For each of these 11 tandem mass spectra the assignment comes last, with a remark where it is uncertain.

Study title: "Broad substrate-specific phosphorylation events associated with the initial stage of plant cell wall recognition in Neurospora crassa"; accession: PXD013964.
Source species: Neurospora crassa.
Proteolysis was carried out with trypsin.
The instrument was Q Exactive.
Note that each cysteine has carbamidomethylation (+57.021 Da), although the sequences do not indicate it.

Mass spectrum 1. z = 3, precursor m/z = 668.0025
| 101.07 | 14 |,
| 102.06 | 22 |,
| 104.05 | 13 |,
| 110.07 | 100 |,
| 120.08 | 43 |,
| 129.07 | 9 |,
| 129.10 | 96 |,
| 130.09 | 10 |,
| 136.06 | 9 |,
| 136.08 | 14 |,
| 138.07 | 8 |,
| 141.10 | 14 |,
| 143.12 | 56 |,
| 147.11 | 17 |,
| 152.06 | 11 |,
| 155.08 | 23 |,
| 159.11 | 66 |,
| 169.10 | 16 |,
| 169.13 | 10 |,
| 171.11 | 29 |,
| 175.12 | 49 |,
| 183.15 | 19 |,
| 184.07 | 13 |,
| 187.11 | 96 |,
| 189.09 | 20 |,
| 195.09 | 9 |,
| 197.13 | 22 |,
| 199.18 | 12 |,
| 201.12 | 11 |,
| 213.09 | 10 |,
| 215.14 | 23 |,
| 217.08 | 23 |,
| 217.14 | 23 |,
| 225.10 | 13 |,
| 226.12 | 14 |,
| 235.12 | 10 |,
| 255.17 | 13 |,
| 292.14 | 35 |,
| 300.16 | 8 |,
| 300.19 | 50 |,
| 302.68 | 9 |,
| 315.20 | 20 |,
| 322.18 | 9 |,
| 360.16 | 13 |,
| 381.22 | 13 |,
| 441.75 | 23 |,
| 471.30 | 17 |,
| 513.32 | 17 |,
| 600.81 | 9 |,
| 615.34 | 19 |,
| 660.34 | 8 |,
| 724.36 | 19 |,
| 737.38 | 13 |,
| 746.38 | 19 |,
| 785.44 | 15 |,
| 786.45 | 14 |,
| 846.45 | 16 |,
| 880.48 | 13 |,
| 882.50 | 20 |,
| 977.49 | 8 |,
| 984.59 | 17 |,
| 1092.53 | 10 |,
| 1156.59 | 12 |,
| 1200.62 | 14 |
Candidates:
- SEAGIKT(ph)PPGTPGLGVHFR isolated at M+1 (about even, 40%)
- SEAGIKTPPGT(ph)PGLGVHFR isolated at M+1 (less likely, 10%)
Positional isomers that this scan does not fully resolve.
Fragment assignments (top candidate):
y1: 175.12
y2: 322.18
y5: 615.34
y7: 785.44
y8: 882.50
y8(2+): 441.75
b2: 217.08
a2: 189.09
immonium E: 102.06
immonium H: 110.07
immonium F: 120.08

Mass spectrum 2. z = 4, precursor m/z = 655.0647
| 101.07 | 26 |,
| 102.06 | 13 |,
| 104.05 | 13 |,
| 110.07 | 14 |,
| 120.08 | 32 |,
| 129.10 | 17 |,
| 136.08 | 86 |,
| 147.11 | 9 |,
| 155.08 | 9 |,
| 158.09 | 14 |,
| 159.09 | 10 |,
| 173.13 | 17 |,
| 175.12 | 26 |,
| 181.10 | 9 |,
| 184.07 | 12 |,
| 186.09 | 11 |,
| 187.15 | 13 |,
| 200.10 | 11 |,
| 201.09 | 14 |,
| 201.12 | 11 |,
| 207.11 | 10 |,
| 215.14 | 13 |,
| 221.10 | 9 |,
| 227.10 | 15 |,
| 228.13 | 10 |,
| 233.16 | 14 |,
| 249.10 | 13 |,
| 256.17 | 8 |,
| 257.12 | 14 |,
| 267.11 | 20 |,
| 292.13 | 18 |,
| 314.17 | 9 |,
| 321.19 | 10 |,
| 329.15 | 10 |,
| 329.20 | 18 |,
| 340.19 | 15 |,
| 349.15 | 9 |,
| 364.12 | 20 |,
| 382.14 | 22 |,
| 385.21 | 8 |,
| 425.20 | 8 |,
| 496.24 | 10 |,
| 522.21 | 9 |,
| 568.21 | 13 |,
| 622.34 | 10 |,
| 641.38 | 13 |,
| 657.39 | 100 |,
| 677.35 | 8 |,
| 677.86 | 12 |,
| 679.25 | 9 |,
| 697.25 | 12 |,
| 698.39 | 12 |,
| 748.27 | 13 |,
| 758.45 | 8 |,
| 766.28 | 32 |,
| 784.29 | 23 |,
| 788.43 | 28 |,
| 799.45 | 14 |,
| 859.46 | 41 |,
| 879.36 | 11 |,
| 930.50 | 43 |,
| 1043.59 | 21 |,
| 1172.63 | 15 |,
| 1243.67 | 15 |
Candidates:
- EHDWESINAYQAELAAMPAWKR isolated at M+1 (highly likely, 95%)
Fragment assignments:
y1: 175.12
y5: 657.39
y5(2+): 329.20
y6: 788.43
y7: 859.46
y8: 930.50
y9: 1043.59
y10: 1172.63
y11: 1243.67
y11(2+): 622.34
b2: 267.11
b3: 382.14
b4: 568.21
b5: 697.25
b6: 784.29
y1-17: 158.09
y12-18(2+): 677.35
y12-17(2+): 677.86
b2-18: 249.10
b3-18: 364.12
b5-18: 679.25
b6-18: 766.28
b7-18: 879.36
a1: 102.06
internal SI-28: 173.13
internal NA: 186.09
internal QA: 200.10
internal AE: 201.09
internal SI: 201.12
internal IN: 228.13
internal LAA: 256.17
internal YQ: 292.13
internal AEL: 314.17
internal NAY: 349.15
internal AELA: 385.21
immonium Q: 101.07
immonium M: 104.05
immonium H: 110.07
immonium Y: 136.08
immonium W: 159.09

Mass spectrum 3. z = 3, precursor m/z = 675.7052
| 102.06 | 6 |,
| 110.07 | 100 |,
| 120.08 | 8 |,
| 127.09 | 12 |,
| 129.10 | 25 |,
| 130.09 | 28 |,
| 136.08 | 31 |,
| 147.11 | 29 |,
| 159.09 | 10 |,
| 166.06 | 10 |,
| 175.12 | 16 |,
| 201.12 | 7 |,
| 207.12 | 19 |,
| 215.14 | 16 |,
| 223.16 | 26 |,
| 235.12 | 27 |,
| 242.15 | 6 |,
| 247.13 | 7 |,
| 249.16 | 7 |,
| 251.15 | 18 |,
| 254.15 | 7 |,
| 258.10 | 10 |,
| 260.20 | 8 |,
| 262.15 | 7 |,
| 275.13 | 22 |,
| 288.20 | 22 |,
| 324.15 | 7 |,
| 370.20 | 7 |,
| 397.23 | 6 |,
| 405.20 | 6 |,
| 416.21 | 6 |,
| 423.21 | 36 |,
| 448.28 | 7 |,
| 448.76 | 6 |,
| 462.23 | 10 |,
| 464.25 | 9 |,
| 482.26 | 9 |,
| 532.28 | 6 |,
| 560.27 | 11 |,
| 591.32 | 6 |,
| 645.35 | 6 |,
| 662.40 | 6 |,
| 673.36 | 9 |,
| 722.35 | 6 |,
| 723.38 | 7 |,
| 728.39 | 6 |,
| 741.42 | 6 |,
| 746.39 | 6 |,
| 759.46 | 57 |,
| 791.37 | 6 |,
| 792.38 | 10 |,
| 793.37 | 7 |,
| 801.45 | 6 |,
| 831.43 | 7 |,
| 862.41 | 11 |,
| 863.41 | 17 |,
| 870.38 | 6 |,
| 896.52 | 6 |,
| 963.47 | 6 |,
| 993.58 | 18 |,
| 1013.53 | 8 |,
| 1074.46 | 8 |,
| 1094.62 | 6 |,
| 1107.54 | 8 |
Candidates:
- VWHHISAVTPHPTLSTIK isolated at M+1 (almost certain, 99%)
Fragment assignments:
y1: 147.11
y2: 260.20
y4: 448.28
y6: 662.40
y7: 759.46
y8: 896.52
y8(2+): 448.76
y9: 993.58
y10: 1094.62
y15(2+): 801.45
b3: 423.21
b4: 560.27
b5: 673.36
b7: 831.43
b7(2+): 416.21
y1-18: 129.10
y1-17: 130.09
b3-18: 405.20
b9-18: 1013.53
b13-18(2+): 723.38
a4: 532.28
internal IS: 201.12
internal PH-28: 207.12
internal TL: 215.14
internal HI-28: 223.16
internal PH: 235.12
internal HH-28: 247.13
internal HI: 251.15
internal HH: 275.13
internal WH: 324.15
immonium H: 110.07
immonium W: 159.09

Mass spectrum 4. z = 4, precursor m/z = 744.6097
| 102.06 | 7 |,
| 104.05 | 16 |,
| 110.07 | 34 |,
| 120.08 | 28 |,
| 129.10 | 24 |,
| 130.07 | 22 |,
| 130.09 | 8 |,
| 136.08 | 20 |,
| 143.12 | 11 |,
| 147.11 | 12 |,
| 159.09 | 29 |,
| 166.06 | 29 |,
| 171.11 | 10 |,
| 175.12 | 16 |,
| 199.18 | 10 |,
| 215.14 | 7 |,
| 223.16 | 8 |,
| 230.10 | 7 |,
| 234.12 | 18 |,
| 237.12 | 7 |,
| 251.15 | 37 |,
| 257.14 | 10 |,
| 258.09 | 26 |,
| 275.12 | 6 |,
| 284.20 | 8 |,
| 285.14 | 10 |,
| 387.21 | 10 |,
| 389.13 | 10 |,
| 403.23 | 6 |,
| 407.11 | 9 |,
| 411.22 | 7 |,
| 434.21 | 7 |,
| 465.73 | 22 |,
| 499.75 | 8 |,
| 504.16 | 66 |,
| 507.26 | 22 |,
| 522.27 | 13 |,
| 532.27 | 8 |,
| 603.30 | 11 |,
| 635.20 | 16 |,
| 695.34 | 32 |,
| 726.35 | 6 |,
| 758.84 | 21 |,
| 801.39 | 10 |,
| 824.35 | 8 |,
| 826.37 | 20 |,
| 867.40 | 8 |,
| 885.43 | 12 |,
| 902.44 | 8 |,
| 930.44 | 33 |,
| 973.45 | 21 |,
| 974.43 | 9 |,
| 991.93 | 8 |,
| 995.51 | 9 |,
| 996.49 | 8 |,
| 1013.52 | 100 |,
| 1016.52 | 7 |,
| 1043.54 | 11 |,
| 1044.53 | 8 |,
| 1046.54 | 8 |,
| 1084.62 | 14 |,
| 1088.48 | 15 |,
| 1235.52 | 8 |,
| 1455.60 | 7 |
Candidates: unknown

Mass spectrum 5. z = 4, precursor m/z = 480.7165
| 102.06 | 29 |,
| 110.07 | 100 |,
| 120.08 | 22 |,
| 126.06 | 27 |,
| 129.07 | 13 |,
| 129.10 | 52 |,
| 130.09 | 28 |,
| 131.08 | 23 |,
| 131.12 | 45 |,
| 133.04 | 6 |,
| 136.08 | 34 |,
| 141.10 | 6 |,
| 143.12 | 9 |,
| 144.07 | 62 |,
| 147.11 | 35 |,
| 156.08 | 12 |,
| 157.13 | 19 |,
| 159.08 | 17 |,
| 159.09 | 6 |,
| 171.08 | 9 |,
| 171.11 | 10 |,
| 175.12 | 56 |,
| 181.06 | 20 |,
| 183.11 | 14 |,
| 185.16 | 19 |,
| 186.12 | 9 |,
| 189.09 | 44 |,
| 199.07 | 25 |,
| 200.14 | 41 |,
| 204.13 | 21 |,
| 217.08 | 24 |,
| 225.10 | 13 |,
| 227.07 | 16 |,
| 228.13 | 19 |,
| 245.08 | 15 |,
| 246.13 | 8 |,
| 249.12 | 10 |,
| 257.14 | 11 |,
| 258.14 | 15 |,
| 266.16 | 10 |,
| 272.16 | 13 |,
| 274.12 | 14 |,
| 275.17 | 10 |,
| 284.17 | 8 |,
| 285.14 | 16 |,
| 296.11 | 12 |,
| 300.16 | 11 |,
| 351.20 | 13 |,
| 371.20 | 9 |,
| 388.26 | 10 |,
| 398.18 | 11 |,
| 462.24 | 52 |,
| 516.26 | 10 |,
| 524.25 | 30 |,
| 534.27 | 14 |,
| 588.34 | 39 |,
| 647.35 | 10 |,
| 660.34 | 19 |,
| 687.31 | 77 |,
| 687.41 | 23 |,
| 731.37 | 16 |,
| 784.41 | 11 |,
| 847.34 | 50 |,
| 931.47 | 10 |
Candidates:
- DTEDEPYHFHIYSHK isolated at M+2 (almost certain, 99%)
Fragment assignments:
y1: 147.11
y2: 284.17
y3: 371.20
y4: 534.27
y5: 647.35
y6: 784.41
b2: 217.08
y1-18: 129.10
y1-17: 130.09
y2-18: 266.16
y4-18: 516.26
b2-18: 199.07
a2: 189.09
internal PYH: 398.18
immonium E: 102.06
immonium H: 110.07
immonium F: 120.08
immonium Y: 136.08

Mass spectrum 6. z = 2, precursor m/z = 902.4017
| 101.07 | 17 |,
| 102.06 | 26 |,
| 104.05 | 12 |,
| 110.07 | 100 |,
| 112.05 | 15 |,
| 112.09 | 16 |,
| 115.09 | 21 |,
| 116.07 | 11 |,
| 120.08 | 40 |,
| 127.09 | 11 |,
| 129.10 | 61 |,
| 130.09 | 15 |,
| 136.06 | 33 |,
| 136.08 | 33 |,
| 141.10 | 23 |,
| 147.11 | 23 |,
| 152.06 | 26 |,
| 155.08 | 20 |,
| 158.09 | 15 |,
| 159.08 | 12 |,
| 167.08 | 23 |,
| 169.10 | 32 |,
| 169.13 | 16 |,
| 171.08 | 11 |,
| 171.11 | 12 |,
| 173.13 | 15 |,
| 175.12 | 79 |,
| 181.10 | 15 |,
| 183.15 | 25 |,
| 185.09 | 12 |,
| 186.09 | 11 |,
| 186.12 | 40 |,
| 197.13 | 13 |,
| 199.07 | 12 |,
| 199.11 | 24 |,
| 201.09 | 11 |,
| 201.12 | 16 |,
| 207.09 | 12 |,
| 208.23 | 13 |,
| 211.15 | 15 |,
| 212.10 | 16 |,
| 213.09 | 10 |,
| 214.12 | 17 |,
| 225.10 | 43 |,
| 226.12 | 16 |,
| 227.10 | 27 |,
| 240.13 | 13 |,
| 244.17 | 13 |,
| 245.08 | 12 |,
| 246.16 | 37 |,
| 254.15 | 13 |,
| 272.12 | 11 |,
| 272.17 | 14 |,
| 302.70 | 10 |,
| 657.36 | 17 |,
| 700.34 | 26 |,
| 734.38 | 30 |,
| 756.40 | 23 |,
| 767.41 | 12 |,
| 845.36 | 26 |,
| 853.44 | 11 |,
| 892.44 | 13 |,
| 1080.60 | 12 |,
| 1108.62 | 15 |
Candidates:
- HSTS(ph)DDSLLYQSLTR isolated at M+1 (about even, 40%)
- HST(ph)SDDSLLYQSLTR isolated at M+1 (less likely, 15%)
Positional isomers that this scan does not fully resolve.
Fragment assignments (top candidate):
y1: 175.12
y6: 767.41
y9: 1080.60
b2: 225.10
y1-17: 158.09
b2-18: 207.09
immonium Q: 101.07
immonium H: 110.07
immonium R-17: 112.09
immonium Y: 136.08

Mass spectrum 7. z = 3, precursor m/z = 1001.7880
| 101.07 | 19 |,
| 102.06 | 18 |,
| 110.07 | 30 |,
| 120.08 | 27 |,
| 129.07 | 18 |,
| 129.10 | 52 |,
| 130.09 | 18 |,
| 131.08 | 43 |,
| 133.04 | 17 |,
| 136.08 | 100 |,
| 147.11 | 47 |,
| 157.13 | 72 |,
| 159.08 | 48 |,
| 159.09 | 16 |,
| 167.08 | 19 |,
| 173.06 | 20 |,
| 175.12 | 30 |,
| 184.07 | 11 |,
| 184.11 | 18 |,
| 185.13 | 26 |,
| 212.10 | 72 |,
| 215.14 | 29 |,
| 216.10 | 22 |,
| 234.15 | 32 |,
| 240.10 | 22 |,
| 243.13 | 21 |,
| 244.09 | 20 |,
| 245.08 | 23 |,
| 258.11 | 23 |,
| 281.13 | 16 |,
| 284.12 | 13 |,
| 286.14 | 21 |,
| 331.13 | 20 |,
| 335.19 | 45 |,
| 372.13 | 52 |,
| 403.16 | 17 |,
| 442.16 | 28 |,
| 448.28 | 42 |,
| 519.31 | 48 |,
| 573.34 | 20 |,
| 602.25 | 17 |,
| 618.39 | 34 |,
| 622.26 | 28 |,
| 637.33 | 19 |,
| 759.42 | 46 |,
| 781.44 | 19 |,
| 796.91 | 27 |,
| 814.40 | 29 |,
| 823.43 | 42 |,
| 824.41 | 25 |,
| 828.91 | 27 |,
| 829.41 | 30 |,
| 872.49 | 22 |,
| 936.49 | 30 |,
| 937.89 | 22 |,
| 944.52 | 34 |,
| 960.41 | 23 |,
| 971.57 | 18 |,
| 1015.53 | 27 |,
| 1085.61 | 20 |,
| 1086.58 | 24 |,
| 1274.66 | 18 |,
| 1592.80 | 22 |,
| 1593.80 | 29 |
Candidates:
- SAGDEQYAGCTGFPADSHNVIWLTM(ox)TR isolated at M+3 (highly likely, 85%)
Fragment assignments:
y1: 175.12
y3(2+): 212.10
y5: 637.33
y6: 823.43
y7: 936.49
y14(2+): 828.91
b2: 159.08
b3: 216.10
b4: 331.13
y5-64: 573.34
y6-64: 759.42
y8-64: 971.57
y9-64: 1085.61
b5-18: 442.16
a2: 131.08
internal AGD: 244.09
internal PADSHN: 622.26
immonium Q: 101.07
immonium E: 102.06
immonium H: 110.07
immonium F: 120.08
immonium C(cam): 133.04
immonium Y: 136.08
immonium W: 159.09
y14(2+) iso1: 829.41

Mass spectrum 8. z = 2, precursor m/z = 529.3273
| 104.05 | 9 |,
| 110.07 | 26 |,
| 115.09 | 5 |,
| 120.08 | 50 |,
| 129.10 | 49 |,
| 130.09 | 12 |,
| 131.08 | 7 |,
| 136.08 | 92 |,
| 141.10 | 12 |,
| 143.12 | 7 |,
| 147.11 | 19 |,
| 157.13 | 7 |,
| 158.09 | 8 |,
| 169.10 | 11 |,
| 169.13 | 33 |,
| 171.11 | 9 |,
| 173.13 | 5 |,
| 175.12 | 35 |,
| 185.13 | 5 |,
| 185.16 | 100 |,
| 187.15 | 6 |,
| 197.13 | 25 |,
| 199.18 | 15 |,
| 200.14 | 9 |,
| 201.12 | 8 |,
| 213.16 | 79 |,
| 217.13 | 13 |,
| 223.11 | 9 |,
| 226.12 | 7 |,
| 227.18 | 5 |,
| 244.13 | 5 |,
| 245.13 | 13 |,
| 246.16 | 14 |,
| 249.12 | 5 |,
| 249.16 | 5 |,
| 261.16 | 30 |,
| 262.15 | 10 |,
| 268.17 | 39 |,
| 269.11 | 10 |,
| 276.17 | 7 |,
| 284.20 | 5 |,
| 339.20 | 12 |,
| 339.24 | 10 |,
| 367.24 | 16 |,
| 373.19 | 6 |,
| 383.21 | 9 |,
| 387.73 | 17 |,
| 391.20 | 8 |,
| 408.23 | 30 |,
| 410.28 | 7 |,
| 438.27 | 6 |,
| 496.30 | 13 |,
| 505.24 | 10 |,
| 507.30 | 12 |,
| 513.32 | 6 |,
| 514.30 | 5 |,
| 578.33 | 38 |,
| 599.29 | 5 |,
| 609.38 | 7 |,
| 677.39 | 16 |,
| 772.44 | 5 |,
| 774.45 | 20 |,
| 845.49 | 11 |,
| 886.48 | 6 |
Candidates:
- VLAPVAVFNK (almost certain, 99%)
Fragment assignments:
y1: 147.11
y2: 261.16
y3: 408.23
y4: 507.30
y5: 578.33
y6: 677.39
y6(2+): 339.20
y7: 774.45
y7(2+): 387.73
y8: 845.49
b2: 213.16
b3: 284.20
y1-18: 129.10
y1-17: 130.09
y2-17: 244.13
y3-17: 391.20
a2: 185.16
internal AP-28: 141.10
internal VA-28: 143.12
internal LA-28: 157.13
internal AP: 169.10
internal PV-28: 169.13
internal VA: 171.11
internal LA: 185.13
internal PV: 197.13
internal APV: 268.17
internal PVAV: 367.24
internal PVAVF: 514.30
immonium F: 120.08

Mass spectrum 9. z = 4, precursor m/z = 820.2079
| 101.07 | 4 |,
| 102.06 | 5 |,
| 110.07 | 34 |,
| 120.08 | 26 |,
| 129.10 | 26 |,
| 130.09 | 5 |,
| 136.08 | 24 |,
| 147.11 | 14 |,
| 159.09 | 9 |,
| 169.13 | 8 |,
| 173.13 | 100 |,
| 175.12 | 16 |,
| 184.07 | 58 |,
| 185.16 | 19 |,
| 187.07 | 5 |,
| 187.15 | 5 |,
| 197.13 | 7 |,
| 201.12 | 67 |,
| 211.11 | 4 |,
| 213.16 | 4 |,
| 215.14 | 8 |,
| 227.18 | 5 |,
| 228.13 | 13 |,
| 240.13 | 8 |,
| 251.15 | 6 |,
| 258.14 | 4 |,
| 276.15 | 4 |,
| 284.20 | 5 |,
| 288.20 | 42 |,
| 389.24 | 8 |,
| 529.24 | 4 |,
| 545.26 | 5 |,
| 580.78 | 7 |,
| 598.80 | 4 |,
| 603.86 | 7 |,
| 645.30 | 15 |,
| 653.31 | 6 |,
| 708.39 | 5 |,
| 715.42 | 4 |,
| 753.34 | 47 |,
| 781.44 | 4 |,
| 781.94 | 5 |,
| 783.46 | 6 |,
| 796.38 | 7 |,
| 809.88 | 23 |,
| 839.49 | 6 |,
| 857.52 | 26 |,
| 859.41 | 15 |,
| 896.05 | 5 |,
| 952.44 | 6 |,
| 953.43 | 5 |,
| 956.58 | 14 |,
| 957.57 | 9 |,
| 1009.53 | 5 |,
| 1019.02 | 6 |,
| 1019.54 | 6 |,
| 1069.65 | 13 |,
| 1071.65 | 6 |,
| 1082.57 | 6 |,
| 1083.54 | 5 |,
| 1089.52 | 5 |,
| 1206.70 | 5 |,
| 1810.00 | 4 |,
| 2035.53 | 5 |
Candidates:
- SLVDTTEGEQKVQALITGSLHLVGGALGILEK isolated at M+1 (highly likely, 85%)
Fragment assignments:
y1: 147.11
y2: 276.15
y3: 389.24
y9: 857.52
y10: 956.58
y11: 1069.65
y12: 1206.70
y12(2+): 603.86
y17(2+): 839.49
y18(2+): 896.05
b2: 201.12
y1-18: 129.10
y1-17: 130.09
y2-18: 258.14
y8-17: 783.46
a2: 173.13
internal LGI: 284.20
immonium Q: 101.07
immonium E: 102.06
immonium H: 110.07

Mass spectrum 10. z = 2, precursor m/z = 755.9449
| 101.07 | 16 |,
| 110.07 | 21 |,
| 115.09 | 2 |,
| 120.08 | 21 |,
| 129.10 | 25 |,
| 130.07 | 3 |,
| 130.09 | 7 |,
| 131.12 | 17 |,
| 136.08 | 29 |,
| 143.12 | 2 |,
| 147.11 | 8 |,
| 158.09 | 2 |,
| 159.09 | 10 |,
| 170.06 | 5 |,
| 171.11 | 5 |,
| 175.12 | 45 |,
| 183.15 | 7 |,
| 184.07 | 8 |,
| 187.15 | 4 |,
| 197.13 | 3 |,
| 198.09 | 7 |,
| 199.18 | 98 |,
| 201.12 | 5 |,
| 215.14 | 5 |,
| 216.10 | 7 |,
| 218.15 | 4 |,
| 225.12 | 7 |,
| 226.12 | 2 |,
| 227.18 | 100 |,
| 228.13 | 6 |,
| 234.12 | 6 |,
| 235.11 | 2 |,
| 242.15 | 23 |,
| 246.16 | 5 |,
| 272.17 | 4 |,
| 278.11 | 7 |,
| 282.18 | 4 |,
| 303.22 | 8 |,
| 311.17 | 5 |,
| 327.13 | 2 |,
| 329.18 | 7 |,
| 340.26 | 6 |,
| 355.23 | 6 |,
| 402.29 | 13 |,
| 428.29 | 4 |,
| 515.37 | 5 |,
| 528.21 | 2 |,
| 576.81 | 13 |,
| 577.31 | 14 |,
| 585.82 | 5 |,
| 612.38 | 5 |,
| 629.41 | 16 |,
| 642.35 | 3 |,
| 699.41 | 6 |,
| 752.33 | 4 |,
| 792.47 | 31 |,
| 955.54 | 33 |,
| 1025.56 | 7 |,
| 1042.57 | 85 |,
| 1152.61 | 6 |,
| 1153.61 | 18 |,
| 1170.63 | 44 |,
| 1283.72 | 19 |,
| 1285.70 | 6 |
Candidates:
- LLIQSYYNIVKR isolated at M+1 (almost certain, 99%)
Fragment assignments:
y1: 175.12
y2: 303.22
y3: 402.29
y4: 515.37
y5: 629.41
y6: 792.47
y7: 955.54
y8: 1042.57
y9: 1170.63
y9(2+): 585.82
y10: 1283.72
b2: 227.18
b3: 340.26
y1-17: 158.09
y5-17: 612.38
y9-17: 1153.61
y9-18(2+): 576.81
y9-17(2+): 577.31
a2: 199.18
internal QS-18: 198.09
internal QS: 216.10
internal NI: 228.13
internal IQ: 242.15
internal YN: 278.11
internal IQS-18: 311.17
internal YY: 327.13
internal IQS: 329.18
internal LIQ: 355.23
internal SYYN: 528.21
immonium Q: 101.07
immonium Y: 136.08

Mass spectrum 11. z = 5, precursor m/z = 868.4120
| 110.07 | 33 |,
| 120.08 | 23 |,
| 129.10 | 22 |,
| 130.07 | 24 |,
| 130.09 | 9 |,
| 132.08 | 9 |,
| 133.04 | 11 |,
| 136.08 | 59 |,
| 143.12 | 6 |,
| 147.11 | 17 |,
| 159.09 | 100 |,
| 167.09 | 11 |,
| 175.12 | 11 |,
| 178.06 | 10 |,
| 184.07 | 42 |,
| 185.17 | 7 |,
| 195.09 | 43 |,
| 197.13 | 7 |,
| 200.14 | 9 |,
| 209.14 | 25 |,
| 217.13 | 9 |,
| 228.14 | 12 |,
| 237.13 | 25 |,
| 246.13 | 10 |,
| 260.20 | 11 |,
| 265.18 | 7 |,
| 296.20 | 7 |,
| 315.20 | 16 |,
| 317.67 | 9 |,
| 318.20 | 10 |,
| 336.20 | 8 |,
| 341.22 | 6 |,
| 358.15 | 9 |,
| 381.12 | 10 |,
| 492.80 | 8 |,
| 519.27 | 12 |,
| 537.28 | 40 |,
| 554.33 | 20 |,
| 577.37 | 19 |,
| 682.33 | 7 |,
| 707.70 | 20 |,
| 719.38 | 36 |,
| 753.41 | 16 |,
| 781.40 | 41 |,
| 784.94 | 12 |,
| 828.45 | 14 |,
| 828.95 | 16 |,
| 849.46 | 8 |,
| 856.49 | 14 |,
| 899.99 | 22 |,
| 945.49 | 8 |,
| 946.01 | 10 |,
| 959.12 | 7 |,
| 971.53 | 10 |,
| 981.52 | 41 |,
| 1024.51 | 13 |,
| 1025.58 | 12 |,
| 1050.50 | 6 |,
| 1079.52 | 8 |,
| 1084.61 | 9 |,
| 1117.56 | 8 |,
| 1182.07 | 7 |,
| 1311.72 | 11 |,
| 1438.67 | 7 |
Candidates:
- HVVGSGPFWGYCIFDN(deam)HEEVDAYPVYRDPVHDFGILK isolated at M+2 (about even, 55%)
- HVVGSGPFWGYCIFDNHEEVDAYPVYRDPVHDFGILK isolated at M+3 (less likely, 35%)
A deamidated peptide is hard to tell from a heavier isotope of the unmodified one.
Fragment assignments (top candidate):
y1: 147.11
y2: 260.20
y5: 577.37
y9: 1025.58
y14(2+): 828.45
y16(2+): 945.49
y24(2+): 1438.67
y26(3+): 1050.50
b2: 237.13
b3: 336.20
b6: 537.28
b7(2+): 317.67
b8: 781.40
b10: 1024.51
y1-18: 129.10
y1-17: 130.09
b3-18: 318.20
b6-18: 519.27
a2: 209.14
a8: 753.41
internal PV: 197.13
internal GYC: 381.12
immonium H: 110.07
immonium F: 120.08
immonium C(cam): 133.04
immonium Y: 136.08
immonium W: 159.09
y14(2+) iso1: 828.95